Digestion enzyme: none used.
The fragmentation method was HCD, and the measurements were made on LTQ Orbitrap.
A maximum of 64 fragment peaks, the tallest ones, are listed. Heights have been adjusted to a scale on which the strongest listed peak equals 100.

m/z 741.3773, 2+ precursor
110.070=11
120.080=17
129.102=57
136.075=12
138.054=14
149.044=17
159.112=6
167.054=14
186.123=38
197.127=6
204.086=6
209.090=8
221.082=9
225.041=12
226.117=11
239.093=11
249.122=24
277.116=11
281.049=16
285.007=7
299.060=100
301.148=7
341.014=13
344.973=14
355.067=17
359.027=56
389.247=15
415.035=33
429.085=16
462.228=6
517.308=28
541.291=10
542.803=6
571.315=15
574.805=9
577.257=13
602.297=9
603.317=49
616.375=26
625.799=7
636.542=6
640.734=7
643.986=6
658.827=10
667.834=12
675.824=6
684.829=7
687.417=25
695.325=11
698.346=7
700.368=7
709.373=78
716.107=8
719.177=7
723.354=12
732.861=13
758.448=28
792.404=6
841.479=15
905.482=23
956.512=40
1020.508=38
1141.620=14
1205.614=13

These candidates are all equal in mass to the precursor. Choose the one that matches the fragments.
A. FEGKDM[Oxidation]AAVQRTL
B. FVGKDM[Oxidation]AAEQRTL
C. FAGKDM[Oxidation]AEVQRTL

Selected: A, FEGKDM[Oxidation]AAVQRTL. Number of matched b and y ions: 15 for A, 4 for B and 5 for C.

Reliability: very high
Marked peaks: precursor-CH4SO^2+ = 709.373, y11^2+ = 603.317, y9-CH4SO = 956.512, y9 = 1020.508, y7 = 758.448, y4 = 517.308, y5 = 616.375, y6 = 687.417, a2 = 249.122, y8 = 905.482, imm(F) = 120.080, y8-CH4SO = 841.479, y11-CH4SO^2+ = 571.315, y3 = 389.247, y11-CH4SO = 1141.620, b5 = 577.257, y11 = 1205.614, precursor-NH3^2+ = 732.861, y12^2+ = 667.834, b2 = 277.116, y12-H2O^2+ = 658.827, y10^2+ = 574.805, internal GKD = 301.148, b12^2+ = 675.824, b4 = 462.228, y10-CH4SO^2+ = 542.803